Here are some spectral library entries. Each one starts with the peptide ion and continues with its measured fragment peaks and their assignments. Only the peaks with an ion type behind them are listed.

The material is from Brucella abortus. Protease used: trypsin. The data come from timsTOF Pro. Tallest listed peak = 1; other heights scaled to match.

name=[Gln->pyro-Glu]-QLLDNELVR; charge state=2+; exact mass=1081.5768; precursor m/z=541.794
MZ | norm. int. | ion
---: | ---: | ---:
274.186 | 0.188 | y2
310.211 | 0.100 | a3
338.212 | 0.092 | b3
369.260 | 0.079 | y3-H2O
387.271 | 0.162 | y3
456.243 | 0.053 | internal LLDN
498.303 | 0.214 | y4-H2O
516.312 | 0.453 | y4
539.285 | 0.062 | a5
567.268 | 0.035 | b5
630.353 | 0.707 | y5
679.296 | 0.039 | b6-NH3
696.318 | 0.570 | b6
727.374 | 0.140 | y6-H2O
728.359 | 0.279 | y6-NH3
745.384 | 1.000 | y6
858.474 | 0.348 | y7
Probability: 99%

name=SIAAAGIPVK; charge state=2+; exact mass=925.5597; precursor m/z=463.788
MZ | norm. int. | ion
---: | ---: | ---:
201.122 | 0.043 | b2
214.117 | 0.049 | internal AAA
246.180 | 0.030 | y2
254.150 | 0.093 | b3-H2O
272.157 | 0.063 | b3
313.185 | 0.029 | internal AAGI
343.234 | 0.962 | y3
453.252 | 0.044 | b6-H2O
456.313 | 0.055 | y4
513.337 | 0.341 | y5
584.374 | 0.246 | y6
655.415 | 0.543 | y7
726.450 | 1.000 | y8
Probability: 99%

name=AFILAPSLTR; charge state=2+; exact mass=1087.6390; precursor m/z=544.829
MZ | norm. int. | ion
---: | ---: | ---:
287.173 | 0.048 | y5²⁺
332.197 | 0.202 | b3
372.224 | 0.016 | y3-NH3
476.284 | 0.058 | y4
536.317 | 0.024 | precursor-NH3²⁺
555.329 | 0.043 | y5-H2O
556.308 | 0.079 | y5-NH3
573.335 | 1.000 | y5
627.344 | 0.040 | y6-NH3
644.372 | 0.770 | y6
740.424 | 0.022 | y7-NH3
757.456 | 0.716 | y7
870.544 | 0.215 | y8
1017.610 | 0.024 | y9
Probability: 99%